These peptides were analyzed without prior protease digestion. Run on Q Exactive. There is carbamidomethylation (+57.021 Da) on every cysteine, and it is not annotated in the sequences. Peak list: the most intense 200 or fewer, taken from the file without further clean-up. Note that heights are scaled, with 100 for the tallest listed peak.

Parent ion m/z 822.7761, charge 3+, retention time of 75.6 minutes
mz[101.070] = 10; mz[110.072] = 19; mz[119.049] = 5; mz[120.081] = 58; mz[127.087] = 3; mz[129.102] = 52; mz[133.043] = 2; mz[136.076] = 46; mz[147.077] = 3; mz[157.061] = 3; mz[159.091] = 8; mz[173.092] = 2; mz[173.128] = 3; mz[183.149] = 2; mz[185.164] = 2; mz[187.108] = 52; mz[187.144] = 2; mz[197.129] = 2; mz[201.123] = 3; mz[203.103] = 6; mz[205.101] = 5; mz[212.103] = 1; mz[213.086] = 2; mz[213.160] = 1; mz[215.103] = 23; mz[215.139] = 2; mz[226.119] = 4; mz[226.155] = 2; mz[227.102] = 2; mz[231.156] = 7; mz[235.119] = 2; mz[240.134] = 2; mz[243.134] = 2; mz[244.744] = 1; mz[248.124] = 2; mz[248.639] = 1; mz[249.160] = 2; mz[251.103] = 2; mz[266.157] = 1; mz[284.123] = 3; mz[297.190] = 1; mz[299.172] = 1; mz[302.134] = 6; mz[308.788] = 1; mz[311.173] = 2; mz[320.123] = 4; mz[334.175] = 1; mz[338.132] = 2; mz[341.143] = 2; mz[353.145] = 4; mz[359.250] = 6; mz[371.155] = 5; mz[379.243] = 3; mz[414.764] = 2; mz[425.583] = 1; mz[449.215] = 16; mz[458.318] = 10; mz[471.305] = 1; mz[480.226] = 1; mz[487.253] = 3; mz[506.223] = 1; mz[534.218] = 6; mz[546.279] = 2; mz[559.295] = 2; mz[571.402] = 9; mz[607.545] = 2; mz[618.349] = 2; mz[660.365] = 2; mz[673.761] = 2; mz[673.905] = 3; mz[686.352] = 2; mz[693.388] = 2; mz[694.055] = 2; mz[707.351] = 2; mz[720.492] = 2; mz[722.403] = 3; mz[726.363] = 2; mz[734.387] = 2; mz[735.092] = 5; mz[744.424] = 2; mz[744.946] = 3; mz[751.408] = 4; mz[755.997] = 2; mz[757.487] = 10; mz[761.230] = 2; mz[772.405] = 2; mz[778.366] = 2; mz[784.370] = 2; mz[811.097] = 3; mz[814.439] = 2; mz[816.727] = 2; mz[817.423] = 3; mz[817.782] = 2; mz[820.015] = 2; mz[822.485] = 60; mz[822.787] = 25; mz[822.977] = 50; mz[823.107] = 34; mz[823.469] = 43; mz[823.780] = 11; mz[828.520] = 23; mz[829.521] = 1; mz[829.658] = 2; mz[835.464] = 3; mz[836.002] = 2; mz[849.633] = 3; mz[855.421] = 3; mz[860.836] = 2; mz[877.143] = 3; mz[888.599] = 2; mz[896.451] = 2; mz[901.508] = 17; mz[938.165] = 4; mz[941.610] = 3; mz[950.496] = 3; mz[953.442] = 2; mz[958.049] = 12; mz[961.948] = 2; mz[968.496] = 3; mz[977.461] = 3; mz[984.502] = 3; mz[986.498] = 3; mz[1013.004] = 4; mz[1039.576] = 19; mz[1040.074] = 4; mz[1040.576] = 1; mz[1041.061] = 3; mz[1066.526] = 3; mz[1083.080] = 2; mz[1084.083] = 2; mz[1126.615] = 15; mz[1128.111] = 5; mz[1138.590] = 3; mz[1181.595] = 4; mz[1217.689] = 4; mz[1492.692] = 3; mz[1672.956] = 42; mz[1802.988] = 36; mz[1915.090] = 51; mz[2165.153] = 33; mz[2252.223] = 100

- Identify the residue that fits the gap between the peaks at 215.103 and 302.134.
  The match is serine (S): gap 87.031, residue mass 87.032.

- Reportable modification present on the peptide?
  Yes. Mods: amidation on the C-terminus.

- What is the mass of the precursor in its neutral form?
  The m/z less the proton mass (1.00728), all multiplied by 3, is 2465.306 Da.

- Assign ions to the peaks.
  231.156 [y2+], 359.250 [y3+], 458.318 [y4+], 571.402 [y5+], 757.487 [y6+], 379.243 [y6++], 828.520 [y7+], 414.764 [y7++], 941.610 [y8+], 471.305 [y8++], 1672.956 [y15+], 901.508 [y16++], 1915.090 [y17+], 958.049 [y17++], 1039.576 [y18++], 2165.153 [y19+], 1083.080 [y19++], 722.403 [y19+++], 2252.223 [y20+], 1126.615 [y20++], 751.408 [y20+++], 215.103 [b2+], 302.134 [b3+], 855.421 [b16++], 284.123 [b3-H2O+], 371.155 [b4-H2O+], 534.218 [b5-H2O+], 1138.590 [b21-NH3++], 187.108 [a2+], 185.164 [int LV-CO], 213.160 [int LV], 215.139 [int LE-CO], 243.134 [int LE], 251.103 [int SY], 320.123 [int SSY-H2O], 338.132 [int SSY], 101.070 [immonium Q], 120.081 [immonium F], 136.076 [immonium Y], 159.091 [immonium W], 829.521 [y7+ M+1], 1040.074 [y18++ M+1], 1040.576 [y18++ M+2]

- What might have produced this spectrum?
  DVSSYLEGQAAKEFIAWLVKGR-[-0.9840] (0.99)